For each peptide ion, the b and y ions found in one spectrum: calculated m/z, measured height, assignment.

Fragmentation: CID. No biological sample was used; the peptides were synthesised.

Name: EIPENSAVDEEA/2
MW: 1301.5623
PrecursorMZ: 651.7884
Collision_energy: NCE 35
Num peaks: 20
219.098 3 y(2)+
243.134 1 b(2)+
340.187 1 b(3)+
348.140 2 y(3)+
463.167 31 y(4)+
469.229 5 b(4)+
562.235 11 y(5)+
583.272 12 b(5)+
633.273 100 y(6)+
670.304 8 b(6)+
720.305 6 y(7)+
741.341 11 b(7)+
834.348 4 y(8)+
840.410 54 b(8)+
955.437 6 b(9)+
963.390 1 y(9)+
1060.443 4 y(10)+
1084.479 15 b(10)+
1173.527 1 y(11)+
1213.522 2 b(11)+

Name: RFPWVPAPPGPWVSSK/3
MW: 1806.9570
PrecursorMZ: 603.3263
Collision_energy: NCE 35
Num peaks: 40
201.118 1 b(3)++
234.145 1 y(2)+
294.158 1 b(4)++
304.177 1 b(2)+
321.177 2 y(3)+
343.692 3 b(5)++
352.192 1 y(6)++
392.219 19 b(6)++
401.230 1 b(3)+
420.245 1 y(4)+
427.737 28 b(7)++
429.229 3 y(8)++
476.264 11 b(8)++
477.756 77 y(9)++
513.274 3 y(10)++
524.790 3 b(9)++
553.301 3 b(10)++
561.801 100 y(11)++
587.309 11 b(4)+
606.325 1 y(5)+
611.335 1 y(12)++
686.377 52 b(5)+
703.377 2 y(6)+
704.375 9 y(13)++
744.401 4 b(13)++
760.399 4 y(7)+
783.430 5 b(6)+
787.917 1 b(14)++
826.435 3 y(15)++
831.433 3 b(15)++
854.467 42 b(7)+
857.452 7 y(8)+
951.520 1 b(8)+
954.504 24 y(9)+
1025.542 2 y(10)+
1048.573 1 b(9)+
1105.594 1 b(10)+
1122.594 5 y(11)+
1202.647 1 b(11)+
1487.795 1 b(13)+

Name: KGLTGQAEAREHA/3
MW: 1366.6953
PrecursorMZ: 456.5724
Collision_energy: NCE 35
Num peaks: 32
186.124 2 b(2)+
227.114 2 y(2)+
229.142 1 b(5)++
256.632 2 y(4)++
292.151 37 y(5)++
293.171 1 b(6)++
299.208 1 b(3)+
328.690 1 b(7)++
356.672 3 y(6)++
392.191 6 y(7)++
393.211 1 b(8)++
400.255 2 b(4)+
457.277 1 b(5)+
484.731 12 y(9)++
506.780 2 b(10)++
512.258 4 y(4)+
535.255 23 y(10)++
571.302 20 b(11)++
583.295 12 y(5)+
585.336 10 b(6)+
591.797 15 y(11)++
620.307 100 y(12)++
639.831 16 b(12)++
656.373 4 b(7)+
712.337 8 y(6)+
783.374 6 y(7)+
785.415 11 b(8)+
856.452 1 b(9)+
911.433 1 y(8)+
968.454 1 y(9)+
1069.502 1 y(10)+
1141.596 1 b(11)+

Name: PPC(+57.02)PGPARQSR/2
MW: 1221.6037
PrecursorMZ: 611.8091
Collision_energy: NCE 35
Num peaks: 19
175.119 2 y(1)+
195.113 5 b(2)+
355.143 61 b(3)+
390.210 15 y(3)+
417.208 7 b(8)++
434.741 31 y(8)++
452.196 10 b(4)+
509.218 4 b(5)+
514.756 100 y(9)++
546.311 12 y(4)+
563.283 98 y(10)++
714.401 4 y(6)+
771.422 6 y(7)+
833.409 5 b(8)+
868.475 41 y(8)+
961.467 6 b(9)+
1028.505 6 y(9)+
1048.499 5 b(10)+
1125.558 4 y(10)+

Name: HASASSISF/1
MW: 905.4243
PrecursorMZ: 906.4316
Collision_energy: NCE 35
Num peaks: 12
296.135 4 b(3)+
366.202 4 y(3)+
367.172 7 b(4)+
453.234 2 y(4)+
454.204 18 b(5)+
540.266 2 y(5)+
541.237 18 b(6)+
611.304 3 y(6)+
654.321 100 b(7)+
698.336 11 y(7)+
741.353 68 b(8)+
769.373 1 y(8)+

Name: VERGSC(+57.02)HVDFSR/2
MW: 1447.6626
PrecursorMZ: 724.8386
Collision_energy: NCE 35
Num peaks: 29
229.118 2 b(2)+
262.151 1 y(2)+
385.219 4 b(3)+
409.219 65 y(3)+
413.685 2 b(7)++
442.241 2 b(4)+
460.706 1 y(7)++
463.219 2 b(8)++
504.222 1 y(8)++
520.733 9 b(9)++
524.246 6 y(4)+
529.273 4 b(5)+
532.733 2 y(9)++
594.267 5 b(10)++
610.783 43 y(10)++
623.315 5 y(5)+
637.783 9 b(11)++
675.304 3 y(11)++
689.304 11 b(6)+
760.374 6 y(6)+
826.362 3 b(7)+
920.404 3 y(7)+
925.431 5 b(8)+
1007.436 2 y(8)+
1040.458 100 b(9)+
1064.458 21 y(9)+
1187.526 4 b(10)+
1220.559 1 y(10)+
1274.558 4 b(11)+

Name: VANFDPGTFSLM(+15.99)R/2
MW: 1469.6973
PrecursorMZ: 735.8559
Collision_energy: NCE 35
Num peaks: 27
285.156 5 b(3)+
322.154 1 y(2)+
414.208 1 y(7)++
432.224 6 b(4)+
435.238 1 y(3)+
462.734 3 y(8)++
520.247 2 y(9)++
522.270 10 y(4)+
547.251 41 b(5)+
593.782 1 y(10)++
644.304 1 b(6)+
650.803 15 y(11)++
669.339 8 y(5)+
686.322 4 y(12)++
701.325 2 b(7)+
770.387 3 y(6)+
802.373 5 b(8)+
827.408 3 y(7)+
924.461 100 y(8)+
949.441 7 b(9)+
1036.473 1 b(10)+
1039.488 28 y(9)+
1149.557 1 b(11)+
1186.556 7 y(10)+
1296.593 2 b(12)+
1300.599 1 y(11)+
1371.636 1 y(12)+

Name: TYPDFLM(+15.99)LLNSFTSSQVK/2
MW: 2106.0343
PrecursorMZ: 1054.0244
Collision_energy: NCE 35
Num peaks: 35
374.240 1 y(3)+
461.272 2 y(4)+
477.198 1 b(4)+
548.304 3 y(5)+
612.335 1 y(11)++
624.266 1 b(5)+
649.352 4 y(6)+
685.853 1 y(12)++
737.350 2 b(6)+
742.395 1 y(13)++
796.420 5 y(7)+
815.929 2 y(14)++
873.443 1 y(15)++
883.452 8 y(8)+
884.386 2 b(7)+
921.969 100 y(16)++
997.470 24 b(8)+
997.495 24 y(9)+
1003.501 1 y(17)++
1110.554 14 b(9)+
1110.579 14 y(10)+
1223.663 8 y(11)+
1224.597 4 b(10)+
1311.629 2 b(11)+
1370.698 10 y(12)+
1458.697 2 b(12)+
1483.782 4 y(13)+
1559.745 1 b(13)+
1630.851 2 y(14)+
1646.777 1 b(14)+
1733.809 1 b(15)+
1745.878 1 y(15)+
1842.931 1 y(16)+
1861.868 1 b(16)+
1960.936 1 b(17)+

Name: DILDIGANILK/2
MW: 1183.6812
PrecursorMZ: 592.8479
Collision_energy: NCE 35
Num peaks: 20
229.118 26 b(2)+
260.197 7 y(2)+
342.202 14 b(3)+
364.737 1 y(7)++
373.281 4 y(3)+
457.229 34 b(4)+
478.792 27 y(9)++
487.324 13 y(4)+
535.334 1 y(10)++
558.361 14 y(5)+
570.313 57 b(5)+
615.382 100 y(6)+
627.335 9 b(6)+
698.372 9 b(7)+
728.466 32 y(7)+
812.415 3 b(8)+
843.493 51 y(8)+
925.499 10 b(9)+
956.578 62 y(9)+
1038.583 19 b(10)+